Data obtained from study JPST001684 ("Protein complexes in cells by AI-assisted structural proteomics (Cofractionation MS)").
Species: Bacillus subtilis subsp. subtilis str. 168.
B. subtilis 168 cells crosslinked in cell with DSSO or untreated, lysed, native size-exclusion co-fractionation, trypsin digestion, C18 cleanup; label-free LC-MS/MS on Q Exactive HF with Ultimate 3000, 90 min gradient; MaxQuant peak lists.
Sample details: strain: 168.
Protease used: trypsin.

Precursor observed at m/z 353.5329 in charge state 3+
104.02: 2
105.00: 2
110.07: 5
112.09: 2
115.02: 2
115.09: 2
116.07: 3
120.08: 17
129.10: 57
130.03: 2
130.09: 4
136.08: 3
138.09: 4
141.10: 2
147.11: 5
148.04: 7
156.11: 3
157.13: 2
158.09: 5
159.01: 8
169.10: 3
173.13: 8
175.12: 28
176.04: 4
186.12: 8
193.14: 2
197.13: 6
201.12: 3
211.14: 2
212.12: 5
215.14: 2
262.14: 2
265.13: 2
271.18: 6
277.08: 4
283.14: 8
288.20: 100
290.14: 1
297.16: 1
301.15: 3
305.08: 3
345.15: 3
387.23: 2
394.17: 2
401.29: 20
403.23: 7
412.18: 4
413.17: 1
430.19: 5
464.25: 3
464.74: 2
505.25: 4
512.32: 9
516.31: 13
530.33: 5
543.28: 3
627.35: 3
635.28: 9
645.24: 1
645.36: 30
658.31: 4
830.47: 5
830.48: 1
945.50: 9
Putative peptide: LN[Deamidated]GKEIDLR - 0.99
Chemical formula: C45H79N13O16
Theoretical neutral mass: 1057.5768 Da
Matched intensity: 49%
Bonds covered: 8 of 8
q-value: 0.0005
Protein match: Threonine--tRNA ligase 1 (thrS, P18255)
Protein positions: 43-51
Protein's organism: Bacillus subtilis
Annotated peaks:
immonium R-NH3 112.09
y1-NH3 158.09
y1 175.12
int(GK) 186.12
a2 201.12
y2-NH3 271.18
y2 288.20
int(N[Deamidated]GK) 301.15
y6^2+ 387.23
y3 403.23
int(N[Deamidated]GKE) 430.19
y8-H2O^2+ 464.25
y8-NH3^2+ 464.74
y4 516.31
b5 543.28
y5-H2O 627.35
y5 645.36
y7 830.47
y8 945.50